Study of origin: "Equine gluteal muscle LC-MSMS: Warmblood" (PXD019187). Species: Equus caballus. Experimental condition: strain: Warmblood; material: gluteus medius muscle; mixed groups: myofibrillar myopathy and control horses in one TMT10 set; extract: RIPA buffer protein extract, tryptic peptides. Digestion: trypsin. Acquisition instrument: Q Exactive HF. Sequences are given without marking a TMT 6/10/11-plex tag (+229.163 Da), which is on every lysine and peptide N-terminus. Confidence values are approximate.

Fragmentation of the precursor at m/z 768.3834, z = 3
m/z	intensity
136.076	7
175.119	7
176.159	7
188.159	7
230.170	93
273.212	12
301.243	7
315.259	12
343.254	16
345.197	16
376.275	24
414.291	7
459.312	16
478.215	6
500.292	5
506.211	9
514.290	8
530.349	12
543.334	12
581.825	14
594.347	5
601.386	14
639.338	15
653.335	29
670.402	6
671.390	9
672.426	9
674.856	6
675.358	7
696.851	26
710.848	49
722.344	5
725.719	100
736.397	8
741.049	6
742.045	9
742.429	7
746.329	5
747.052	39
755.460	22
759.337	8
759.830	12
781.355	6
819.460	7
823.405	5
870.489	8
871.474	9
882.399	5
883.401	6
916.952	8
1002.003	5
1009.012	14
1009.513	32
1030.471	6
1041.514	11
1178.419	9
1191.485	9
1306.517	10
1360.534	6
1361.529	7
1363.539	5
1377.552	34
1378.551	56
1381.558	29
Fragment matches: 376.275 (y1), 594.347 (y3), 781.355 (y11^2+), 343.254 (b1), 414.291 (b2), 543.334 (b3), 671.390 (b4), 742.429 (b5), 871.474 (b6), 514.290 (b7^2+), 653.335 (b9^2+), 710.848 (b10^2+), 459.312 (y2-CH4SO), 530.349 (y3-CH4SO), 601.386 (y4-CH4SO), 672.426 (y5-CH4SO), 819.460 (y6-CH4SO), 315.259 (a1), 747.052 (p-CH4SO^3+), 136.076 (Imm-Y), 230.170 (intact tag)
Leading candidate: LAEQAERYDDM(+15.99)AAAM(+15.99)K
Estimated probability: 99%
Alternatives: none close
Cleavages seen: 11 of 15
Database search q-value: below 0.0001
Neutral mass: 2302.128 Da
Residues whose order the peaks leave open: Y8-D9, M11-A13, A14-M15